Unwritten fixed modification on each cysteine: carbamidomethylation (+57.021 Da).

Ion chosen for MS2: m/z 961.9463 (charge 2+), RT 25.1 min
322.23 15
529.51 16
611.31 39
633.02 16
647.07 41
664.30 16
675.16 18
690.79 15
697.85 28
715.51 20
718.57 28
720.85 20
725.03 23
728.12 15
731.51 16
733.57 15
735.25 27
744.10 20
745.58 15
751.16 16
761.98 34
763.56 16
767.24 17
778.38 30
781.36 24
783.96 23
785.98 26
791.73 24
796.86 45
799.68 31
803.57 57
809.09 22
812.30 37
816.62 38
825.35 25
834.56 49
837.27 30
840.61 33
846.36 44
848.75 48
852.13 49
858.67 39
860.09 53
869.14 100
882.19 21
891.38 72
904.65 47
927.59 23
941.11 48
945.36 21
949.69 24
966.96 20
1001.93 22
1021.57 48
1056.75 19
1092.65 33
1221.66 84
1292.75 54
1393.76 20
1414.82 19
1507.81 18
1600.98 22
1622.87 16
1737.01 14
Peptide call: AHLGEREVEAEATNDGGAP [99%]
Mods: none | Elemental formula: C78H123N25O32 | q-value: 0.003 | Observed mass: 1921.878 Da | Stretches of unproven order: A1-L3, G4-R6, E7-E9
Peak identities: 322.23 b3 | 664.30 b6 | 1021.57 b9 | 1092.65 b10 | 1221.66 b11 | 611.31 b11^2+ | 1292.75 b12 | 647.07 b12^2+ | 1393.76 b13 | 1507.81 b14 | 1622.87 b15 | 812.30 b15^2+ | 840.61 b16^2+ | 1737.01 b17 | 869.14 b17^2+ | 904.65 b18^2+

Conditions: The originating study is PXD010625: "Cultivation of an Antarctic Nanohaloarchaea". Recorded for this sample: run type: fraction series; organism: Candidatus Nanohaloarchaeum antarcticus with Halorubrum lacusprofundi (enrichment co-culture); material: cells (whole cell protein extract); extract: SDS-PAGE gel slice, in-gel trypsin digest; fraction: gel slice above 315 kDa. Digestion enzyme: trypsin. MS/MS acquired on Orbitrap Fusion Lumos. The fragment scans are low resolution (about ±0.5 m/z).